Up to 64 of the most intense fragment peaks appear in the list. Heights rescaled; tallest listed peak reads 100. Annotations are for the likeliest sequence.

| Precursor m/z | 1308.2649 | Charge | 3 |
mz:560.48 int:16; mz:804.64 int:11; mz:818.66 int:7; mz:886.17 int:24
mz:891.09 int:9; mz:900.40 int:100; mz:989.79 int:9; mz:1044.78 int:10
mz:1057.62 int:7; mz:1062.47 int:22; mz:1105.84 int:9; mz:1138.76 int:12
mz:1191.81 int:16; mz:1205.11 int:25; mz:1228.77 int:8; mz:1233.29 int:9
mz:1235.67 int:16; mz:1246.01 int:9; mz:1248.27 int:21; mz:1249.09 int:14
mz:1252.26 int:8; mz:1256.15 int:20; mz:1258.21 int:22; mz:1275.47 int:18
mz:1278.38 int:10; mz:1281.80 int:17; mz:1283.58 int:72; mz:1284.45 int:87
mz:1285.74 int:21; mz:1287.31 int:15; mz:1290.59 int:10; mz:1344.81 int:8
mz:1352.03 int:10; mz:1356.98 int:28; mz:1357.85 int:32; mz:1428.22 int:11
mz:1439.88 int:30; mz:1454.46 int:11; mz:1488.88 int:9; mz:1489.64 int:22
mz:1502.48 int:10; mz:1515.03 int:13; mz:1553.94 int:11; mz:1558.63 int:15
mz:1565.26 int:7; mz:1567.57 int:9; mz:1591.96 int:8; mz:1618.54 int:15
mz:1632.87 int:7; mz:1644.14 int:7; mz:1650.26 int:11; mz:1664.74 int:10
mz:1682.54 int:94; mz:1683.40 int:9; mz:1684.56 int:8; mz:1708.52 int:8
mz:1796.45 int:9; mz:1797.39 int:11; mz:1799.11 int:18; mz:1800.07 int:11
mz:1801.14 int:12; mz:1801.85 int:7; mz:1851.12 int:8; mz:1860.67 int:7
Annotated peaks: 560.48 y(5), 818.66 b(14)(2+), 900.40 b(15)(2+), 1105.84 b(19)(2+), 1205.11 b(21)(2+), 1283.58 b(34)(3+), 1284.45 b(23)(2+), 1344.81 b(12), 1439.88 b(26)(2+), 1489.64 b(27)(2+), 1553.94 b(28)(2+), 1618.54 b(29)(2+), 1682.54 b(30)(2+), 1796.45 b(32)(2+), 1860.67 b(33)(2+)
Likeliest peptide: KISGDDVSELHYQ(deam)YYPPESQASAPDVVEEQPMQQG (0.70) / KISGDDVSELHYQYYPPESQ(deam)ASAPDVVEEQPMQQG (0.05)

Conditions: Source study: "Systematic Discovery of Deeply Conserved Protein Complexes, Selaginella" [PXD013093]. organism=Selaginella moellendorffii. Conditions of this sample: run type: fraction series; material: green tissue; extract: native protein extract, size exclusion chromatography; fraction: SEC fraction 12. Proteins were proteolysed with trypsin. Acquisition instrument: Orbitrap Fusion Lumos. Fragment m/z values are accurate only to about 0.5.